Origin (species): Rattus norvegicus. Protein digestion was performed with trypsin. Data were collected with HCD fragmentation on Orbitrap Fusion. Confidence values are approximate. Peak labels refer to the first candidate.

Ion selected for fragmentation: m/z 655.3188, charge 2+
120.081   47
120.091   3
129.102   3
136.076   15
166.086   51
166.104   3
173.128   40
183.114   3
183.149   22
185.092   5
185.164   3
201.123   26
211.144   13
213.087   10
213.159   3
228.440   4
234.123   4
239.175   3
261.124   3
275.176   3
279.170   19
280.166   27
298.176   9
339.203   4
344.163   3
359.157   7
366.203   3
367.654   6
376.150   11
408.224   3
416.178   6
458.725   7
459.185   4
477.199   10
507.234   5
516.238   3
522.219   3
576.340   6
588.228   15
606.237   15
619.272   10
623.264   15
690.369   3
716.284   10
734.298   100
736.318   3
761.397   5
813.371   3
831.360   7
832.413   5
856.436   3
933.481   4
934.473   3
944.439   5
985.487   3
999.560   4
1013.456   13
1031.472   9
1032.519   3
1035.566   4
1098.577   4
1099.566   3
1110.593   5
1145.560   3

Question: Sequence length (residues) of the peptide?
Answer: A total of 11 residues.

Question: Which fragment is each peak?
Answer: 120.081: imm(F) | 136.076: imm(Y) | 166.086: y1 | 173.128: int IS-CO | 183.114: int IS-H2O | 183.149: int PI-CO | 185.092: a2 | 201.123: int IS | 211.144: int PI | 213.087: b2 | 261.124: int PY | 279.170: y2 | 280.166: int PIS-H2O | 298.176: int PIS | 339.203: int QPI | 359.157: int TEQ | 366.203: y3 | 376.150: b3 | 459.185: b4-H2O | 477.199: b4 | 522.219: int YTEQ | 576.340: y5 | 588.228: b5-H2O | 606.237: b5 | 619.272: int PYTEQ | 716.284: b6-H2O | 734.298: b6 | 831.360: b7 | 944.439: b8 | 1013.456: b9-H2O | 1031.472: b9

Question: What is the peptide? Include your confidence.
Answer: DPYTEQPISLF (confidence 99%)